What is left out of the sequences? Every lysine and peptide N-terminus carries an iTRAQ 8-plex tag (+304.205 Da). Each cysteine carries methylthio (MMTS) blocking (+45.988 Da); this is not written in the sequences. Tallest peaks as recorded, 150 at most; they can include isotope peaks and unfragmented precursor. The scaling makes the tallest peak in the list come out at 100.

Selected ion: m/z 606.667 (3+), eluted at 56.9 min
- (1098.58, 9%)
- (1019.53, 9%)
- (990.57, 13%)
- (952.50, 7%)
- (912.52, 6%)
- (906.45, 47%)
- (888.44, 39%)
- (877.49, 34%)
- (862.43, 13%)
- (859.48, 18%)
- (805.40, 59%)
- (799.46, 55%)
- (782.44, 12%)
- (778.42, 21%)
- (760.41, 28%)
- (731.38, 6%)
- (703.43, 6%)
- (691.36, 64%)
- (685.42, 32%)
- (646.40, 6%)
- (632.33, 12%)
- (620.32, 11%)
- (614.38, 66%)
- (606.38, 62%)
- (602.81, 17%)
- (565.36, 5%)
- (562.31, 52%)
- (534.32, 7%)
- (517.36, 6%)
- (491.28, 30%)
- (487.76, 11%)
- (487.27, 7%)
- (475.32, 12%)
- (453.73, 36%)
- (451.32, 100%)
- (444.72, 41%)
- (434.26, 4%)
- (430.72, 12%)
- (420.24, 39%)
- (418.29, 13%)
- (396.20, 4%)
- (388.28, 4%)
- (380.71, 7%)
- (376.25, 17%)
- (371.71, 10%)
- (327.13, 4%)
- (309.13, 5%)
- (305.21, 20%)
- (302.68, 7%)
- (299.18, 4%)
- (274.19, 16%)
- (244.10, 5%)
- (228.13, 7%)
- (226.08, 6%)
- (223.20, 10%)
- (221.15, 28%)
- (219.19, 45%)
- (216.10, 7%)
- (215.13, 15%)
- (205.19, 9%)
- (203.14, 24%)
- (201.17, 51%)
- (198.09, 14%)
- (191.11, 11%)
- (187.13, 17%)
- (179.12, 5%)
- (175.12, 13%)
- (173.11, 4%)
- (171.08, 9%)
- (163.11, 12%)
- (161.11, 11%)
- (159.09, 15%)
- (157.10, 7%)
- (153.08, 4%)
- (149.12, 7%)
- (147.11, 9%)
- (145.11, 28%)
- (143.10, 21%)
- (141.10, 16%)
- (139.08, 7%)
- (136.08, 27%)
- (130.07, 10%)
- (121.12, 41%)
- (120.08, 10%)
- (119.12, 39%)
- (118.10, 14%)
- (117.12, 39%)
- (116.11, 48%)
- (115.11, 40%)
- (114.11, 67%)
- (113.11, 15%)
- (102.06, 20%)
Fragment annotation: 451.32 y1+; 614.38 y2+; 685.42 y3+; 799.46 y4+; 420.24 b1+; 491.28 b2+; 562.31 b3+; 691.36 b4+; 805.40 b5+; 906.45 b6+; 1019.53 b7+; 782.44 y4-NH3+; 620.32 y8-NH3++; 888.44 b6-H2O+; 534.32 a3+; 216.10 int NT; 226.08 int EN-H2O; 228.13 int LN; 244.10 int EN; 136.08 Imm-Y; 305.21 intact tag; 113.11 reporter ion; 114.11 reporter ion; 115.11 reporter ion; 116.11 reporter ion; 117.12 reporter ion; 118.10 reporter ion; 119.12 reporter ion
Suggested sequence: DAAENTLNAYK
Chance of being right: 99%
PTMs: only the fixed ones
Share of listed intensity explained: 50%
Bonds covered: 10 of 10
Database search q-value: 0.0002
Observed mass: 1816.979 Da
Residues whose order the peaks leave open: none

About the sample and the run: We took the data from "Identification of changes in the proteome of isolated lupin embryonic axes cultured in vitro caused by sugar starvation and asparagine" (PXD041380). The study covers Lupinus albus and Lupinus mutabilis. Recorded for this sample: material: embryonic axes; time: 96 h in vitro culture; medium: Heller medium. Digestion: trypsin. The measurements were made on Q Exactive.